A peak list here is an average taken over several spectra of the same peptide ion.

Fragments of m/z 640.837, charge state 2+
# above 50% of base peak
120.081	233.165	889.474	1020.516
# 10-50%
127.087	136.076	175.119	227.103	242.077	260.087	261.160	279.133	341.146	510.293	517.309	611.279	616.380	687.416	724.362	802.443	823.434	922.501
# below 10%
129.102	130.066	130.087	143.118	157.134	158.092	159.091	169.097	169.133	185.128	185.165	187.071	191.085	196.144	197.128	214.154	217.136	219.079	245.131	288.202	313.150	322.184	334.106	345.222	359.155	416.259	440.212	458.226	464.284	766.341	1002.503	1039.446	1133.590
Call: FLMSDAVTAGLR
Probability correct: 0.99
Also possible: none close
Share of listed intensity explained: 65%
Backbone bonds with an ion: 11 of 11
Protein match: Protein YchN (ychN, P0AB52)
Location: 40-51
Protein's organism: Escherichia coli
Peak identities:
immonium F 120.081
y(1)-NH3 158.092
y(1) 175.119
internal-DA 187.071
internal-MS-CO 191.085
internal-LM-CO 217.136
internal-MS 219.079
a(2) 233.165
internal-LM 245.131
b(2) 261.160
y(2) 288.202
internal-MSD 334.106
y(3) 345.222
y(4) 416.259
y(5) 517.309
y(6) 616.380
y(7) 687.416
y(8) 802.443
y(9) 889.474
y(10)-H2O 1002.503
y(10) 1020.516
y(11) 1133.590

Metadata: This one is from Escherichia coli. Fragmentation was carried out by HCD.